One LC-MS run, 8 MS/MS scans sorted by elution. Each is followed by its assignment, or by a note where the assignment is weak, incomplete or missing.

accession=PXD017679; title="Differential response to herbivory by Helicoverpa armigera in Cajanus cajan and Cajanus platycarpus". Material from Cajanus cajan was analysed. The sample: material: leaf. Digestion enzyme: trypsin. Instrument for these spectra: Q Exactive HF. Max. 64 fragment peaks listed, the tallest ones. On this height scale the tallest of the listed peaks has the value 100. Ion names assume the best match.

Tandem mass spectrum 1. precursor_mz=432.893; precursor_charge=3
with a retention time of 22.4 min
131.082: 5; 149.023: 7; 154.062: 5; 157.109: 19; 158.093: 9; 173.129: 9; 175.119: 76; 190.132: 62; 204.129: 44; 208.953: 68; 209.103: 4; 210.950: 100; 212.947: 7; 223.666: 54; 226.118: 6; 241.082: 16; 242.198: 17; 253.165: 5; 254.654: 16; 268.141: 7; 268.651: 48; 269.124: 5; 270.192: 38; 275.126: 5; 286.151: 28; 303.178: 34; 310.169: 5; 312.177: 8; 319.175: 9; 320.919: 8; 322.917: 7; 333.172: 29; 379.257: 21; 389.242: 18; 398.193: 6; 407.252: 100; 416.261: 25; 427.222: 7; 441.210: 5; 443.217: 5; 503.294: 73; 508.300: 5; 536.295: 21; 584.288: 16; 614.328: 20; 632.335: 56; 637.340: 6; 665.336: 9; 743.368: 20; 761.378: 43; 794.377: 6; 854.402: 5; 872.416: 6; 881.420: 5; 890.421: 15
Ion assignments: no ion series assigned
Top hit: unidentified

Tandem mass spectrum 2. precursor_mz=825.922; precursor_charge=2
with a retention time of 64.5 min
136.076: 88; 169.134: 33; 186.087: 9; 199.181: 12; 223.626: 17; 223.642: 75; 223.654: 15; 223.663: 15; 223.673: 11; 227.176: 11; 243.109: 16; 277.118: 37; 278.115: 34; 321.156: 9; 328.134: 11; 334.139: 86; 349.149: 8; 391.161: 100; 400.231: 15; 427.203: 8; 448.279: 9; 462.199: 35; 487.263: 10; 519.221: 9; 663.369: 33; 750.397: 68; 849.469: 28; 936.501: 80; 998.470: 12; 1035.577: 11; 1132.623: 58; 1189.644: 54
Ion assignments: no ion series assigned
Top hit: no confident match

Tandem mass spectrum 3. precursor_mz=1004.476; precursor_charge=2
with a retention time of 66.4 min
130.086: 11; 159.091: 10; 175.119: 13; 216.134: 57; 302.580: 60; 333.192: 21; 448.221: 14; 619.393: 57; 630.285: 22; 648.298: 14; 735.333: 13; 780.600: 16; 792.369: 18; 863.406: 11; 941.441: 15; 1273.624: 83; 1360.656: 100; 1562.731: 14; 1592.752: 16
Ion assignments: no ion series assigned
Top hit: no confident match

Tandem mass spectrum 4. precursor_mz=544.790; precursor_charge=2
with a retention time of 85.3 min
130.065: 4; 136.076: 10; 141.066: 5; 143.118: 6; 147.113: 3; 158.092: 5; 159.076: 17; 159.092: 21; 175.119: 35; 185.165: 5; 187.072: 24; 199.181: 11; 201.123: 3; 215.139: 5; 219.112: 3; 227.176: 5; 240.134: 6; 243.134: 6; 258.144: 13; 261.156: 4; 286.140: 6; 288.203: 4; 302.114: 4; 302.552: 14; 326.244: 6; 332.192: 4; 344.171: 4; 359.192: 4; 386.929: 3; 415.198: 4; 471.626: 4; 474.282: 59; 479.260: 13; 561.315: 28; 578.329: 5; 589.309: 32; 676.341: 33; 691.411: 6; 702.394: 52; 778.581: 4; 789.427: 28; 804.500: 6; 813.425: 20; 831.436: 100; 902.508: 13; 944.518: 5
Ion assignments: 175.119 is y1 | 288.203 is y2 | 474.282 is y3 | 589.309 is y4 | 702.394 is y5 | 831.436 is y6 | 944.518 is y7 | 258.144 is b3 | 158.092 is y1-17 | 813.425 is y6-18 | 240.134 is b3-18 | 215.139 is int. IE-28 | 243.134 is int. IE | 302.114 is int. DW | 415.198 is int. LDW | 159.092 is imm. W
Top hit: SGIELDWIR
Conf.: confident, 99%
Likely co-fragmented peptide: DAVLLVFANK (2+), giving 147.113 is y1 | 187.072 is b2 | 261.156 is y2 | 286.140 is b3 | 332.192 is y3 | 479.260 is y4 | 578.329 is y5 | 691.411 is y6 | 804.500 is y7

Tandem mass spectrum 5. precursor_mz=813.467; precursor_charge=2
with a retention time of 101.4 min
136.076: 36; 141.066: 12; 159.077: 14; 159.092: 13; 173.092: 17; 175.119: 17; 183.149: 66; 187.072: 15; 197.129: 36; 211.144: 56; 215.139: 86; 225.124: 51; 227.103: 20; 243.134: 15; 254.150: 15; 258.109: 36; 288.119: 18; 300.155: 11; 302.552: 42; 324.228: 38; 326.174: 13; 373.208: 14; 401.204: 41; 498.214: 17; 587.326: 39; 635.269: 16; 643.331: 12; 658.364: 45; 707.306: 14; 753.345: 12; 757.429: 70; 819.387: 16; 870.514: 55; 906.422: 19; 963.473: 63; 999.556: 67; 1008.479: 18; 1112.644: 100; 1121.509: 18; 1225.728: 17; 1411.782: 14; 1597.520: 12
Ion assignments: no ion series assigned
Top hit: unidentified

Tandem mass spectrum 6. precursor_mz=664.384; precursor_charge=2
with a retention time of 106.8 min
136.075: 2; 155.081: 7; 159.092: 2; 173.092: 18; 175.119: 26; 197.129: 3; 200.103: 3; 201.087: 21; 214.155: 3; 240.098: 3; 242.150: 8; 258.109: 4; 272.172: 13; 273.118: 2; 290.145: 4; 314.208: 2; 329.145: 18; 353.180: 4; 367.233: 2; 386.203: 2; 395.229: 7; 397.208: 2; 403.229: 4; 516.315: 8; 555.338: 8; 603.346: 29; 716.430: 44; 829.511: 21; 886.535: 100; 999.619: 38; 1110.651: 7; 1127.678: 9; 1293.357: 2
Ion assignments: no ion series assigned
Top hit: no peptide assigned

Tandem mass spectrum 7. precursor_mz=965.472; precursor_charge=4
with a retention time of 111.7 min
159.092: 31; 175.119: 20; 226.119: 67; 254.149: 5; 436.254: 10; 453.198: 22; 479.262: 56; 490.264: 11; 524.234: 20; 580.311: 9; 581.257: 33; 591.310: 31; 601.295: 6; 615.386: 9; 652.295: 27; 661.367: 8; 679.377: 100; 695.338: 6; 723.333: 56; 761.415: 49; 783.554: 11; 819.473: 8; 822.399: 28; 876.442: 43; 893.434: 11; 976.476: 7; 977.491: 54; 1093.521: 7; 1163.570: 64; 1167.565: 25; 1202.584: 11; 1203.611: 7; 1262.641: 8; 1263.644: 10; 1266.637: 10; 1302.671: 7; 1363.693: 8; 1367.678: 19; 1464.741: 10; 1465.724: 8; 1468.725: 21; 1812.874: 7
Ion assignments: no ion series assigned
Top hit: unassigned

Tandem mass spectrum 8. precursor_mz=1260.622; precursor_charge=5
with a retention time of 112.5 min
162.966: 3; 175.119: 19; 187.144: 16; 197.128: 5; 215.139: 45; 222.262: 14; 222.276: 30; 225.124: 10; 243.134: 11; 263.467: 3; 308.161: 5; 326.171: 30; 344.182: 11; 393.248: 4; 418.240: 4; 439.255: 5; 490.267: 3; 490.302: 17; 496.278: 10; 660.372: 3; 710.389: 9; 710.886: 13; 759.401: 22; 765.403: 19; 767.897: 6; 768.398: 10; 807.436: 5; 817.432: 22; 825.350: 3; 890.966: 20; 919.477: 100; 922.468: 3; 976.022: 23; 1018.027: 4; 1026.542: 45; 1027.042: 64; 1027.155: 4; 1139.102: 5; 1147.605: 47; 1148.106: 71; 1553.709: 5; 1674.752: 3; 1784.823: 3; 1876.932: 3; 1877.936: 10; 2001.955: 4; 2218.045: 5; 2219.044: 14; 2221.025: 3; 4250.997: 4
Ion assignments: no ion series assigned
Top hit: no peptide assigned